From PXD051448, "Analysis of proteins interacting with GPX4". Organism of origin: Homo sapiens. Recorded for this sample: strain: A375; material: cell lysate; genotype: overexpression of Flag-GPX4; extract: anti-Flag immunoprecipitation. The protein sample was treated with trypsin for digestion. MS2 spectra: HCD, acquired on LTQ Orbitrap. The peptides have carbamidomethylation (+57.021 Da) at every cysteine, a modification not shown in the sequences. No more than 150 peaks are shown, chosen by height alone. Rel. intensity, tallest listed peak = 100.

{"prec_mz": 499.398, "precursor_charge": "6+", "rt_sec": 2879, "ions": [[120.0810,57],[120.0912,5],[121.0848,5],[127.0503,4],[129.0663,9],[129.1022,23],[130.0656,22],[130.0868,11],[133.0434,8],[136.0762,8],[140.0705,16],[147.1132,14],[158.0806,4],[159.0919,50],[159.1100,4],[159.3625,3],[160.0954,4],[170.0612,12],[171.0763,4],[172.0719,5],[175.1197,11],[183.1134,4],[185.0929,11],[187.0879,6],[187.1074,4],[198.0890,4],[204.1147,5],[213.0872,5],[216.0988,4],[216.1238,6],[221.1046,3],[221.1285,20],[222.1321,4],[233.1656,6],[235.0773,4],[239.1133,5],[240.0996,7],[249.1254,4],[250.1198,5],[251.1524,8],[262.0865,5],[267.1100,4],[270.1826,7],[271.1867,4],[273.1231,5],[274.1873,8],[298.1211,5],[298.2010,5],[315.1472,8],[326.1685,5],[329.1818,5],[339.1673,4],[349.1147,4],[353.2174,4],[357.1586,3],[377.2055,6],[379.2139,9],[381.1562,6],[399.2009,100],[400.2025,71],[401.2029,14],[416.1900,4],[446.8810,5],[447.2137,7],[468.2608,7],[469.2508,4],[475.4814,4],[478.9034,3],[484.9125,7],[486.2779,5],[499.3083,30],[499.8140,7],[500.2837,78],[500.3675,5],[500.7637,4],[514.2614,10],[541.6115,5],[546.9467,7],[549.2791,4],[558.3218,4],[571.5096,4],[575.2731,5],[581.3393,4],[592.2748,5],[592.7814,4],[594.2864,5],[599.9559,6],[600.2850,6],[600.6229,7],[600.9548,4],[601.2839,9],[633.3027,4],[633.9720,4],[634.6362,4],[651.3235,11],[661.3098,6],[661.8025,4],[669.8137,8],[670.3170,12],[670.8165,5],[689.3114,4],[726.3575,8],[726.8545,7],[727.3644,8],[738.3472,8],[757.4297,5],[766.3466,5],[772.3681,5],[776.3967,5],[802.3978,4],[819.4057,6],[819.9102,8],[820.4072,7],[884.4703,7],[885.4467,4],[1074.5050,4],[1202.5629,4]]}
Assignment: ETWQQGNTFTCSVLHEGLHN[Deamidated]HHTEK (0.98)
Modified residues: deamidation on N20
Elemental formula: C128H187N39O43S
Calculated monoisotopic mass: 2990.3366 Da
Share of listed intensity explained: 30%
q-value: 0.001
Neutral mass: 2990.344 Da
Residues the ladder does not order: E1-N7, T8-F9, T10-C11, E16-H19, T23-E24
Annotation:
120.0810 → F immonium
159.0919 → W immonium
129.1022 → y1-H2O
130.0656 → y2-NH3 2+
147.1132 → y1
670.3170 → y11 2+
651.3235 → y5
130.0868 → y1-NH3
514.2614 → y4
819.9102 → y14 2+
133.0434 → C(cam) immonium
447.2137 → y11 3+
484.9125 → y12 3+
820.4072 → y14 2+ M+1
546.9467 → y14 3+
377.2055 → y3
661.3098 → y11-H2O 2+
766.3466 → y6
670.8165 → y11 2+ M+1
273.1231 → int GNT
776.3967 → y13 2+
121.0848 → F immonium M+1
213.0872 → b2-H2O
326.1685 → y5 2+
661.8025 → y11-NH3 2+
633.3027 → y5-H2O
249.1254 → y4-NH3 2+
1202.5629 → y10
1074.5050 → y18 2+
633.9720 → y16 3+
160.0954 → W immonium M+1